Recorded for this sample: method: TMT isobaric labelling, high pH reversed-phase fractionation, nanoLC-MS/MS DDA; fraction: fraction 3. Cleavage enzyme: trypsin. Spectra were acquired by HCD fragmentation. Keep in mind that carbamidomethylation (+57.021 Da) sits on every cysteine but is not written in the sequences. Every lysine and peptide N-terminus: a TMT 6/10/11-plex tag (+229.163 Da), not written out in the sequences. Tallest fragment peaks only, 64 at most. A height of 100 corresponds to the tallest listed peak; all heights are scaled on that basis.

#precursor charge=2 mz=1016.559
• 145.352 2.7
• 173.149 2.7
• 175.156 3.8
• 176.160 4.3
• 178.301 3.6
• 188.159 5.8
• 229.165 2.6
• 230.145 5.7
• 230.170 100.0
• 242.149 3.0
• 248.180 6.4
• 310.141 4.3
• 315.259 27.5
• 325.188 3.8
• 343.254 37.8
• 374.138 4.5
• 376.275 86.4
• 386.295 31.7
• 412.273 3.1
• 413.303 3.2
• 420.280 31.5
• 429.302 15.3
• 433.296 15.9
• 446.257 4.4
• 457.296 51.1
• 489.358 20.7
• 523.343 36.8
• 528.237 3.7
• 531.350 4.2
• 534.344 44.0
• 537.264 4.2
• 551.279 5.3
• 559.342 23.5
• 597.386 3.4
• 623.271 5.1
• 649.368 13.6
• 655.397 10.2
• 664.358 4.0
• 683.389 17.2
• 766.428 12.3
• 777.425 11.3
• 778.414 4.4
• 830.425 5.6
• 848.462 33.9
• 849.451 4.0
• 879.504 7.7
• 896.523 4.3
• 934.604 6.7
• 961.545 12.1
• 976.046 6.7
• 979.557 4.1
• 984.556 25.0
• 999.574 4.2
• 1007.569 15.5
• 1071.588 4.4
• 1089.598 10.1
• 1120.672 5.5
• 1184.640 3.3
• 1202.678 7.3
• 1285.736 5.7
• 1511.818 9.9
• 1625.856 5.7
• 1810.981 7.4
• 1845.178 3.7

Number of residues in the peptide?
The peptide has 14 residues.

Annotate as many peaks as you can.
y1 +K 376.275, y2 +G 433.296, y3 +T 534.344, y4 +D 649.368, y5 +Q 777.425, y6 +A 848.462, y7 +I 961.545, y8 +Q 1089.598, y9 +L 1202.678, b1 +L 343.254, b2 +N 457.296, b4 +PE 683.389, b5 +M(ox) 830.425, b8 +LQI 1184.640, y8-H2O 1071.588, y12-CH4SO 1511.818, y13-CH4SO 1625.856, b5-CH4SO 766.428, b6-CH4SO 879.504, a1 315.259, a2 429.302, a4 655.397, precursor-CH4SO²⁺ 984.556, precursor-H2O²⁺ 1007.569, int LQ 242.149, int PEM(ox) 374.138, cleaved tag 230.170

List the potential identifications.
  LNPEM(ox)LQIAQDTGK, probability 0.99

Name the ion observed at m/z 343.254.
m/z 343.254 is identified as b1, representing the first residue (L), charge 1+.

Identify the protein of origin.
Transformation/transcription domain-associated protein (TRRAP, Q9Y4A5, Homo sapiens), residues 3691 to 3704 (not unique: other genes encoding it, 1).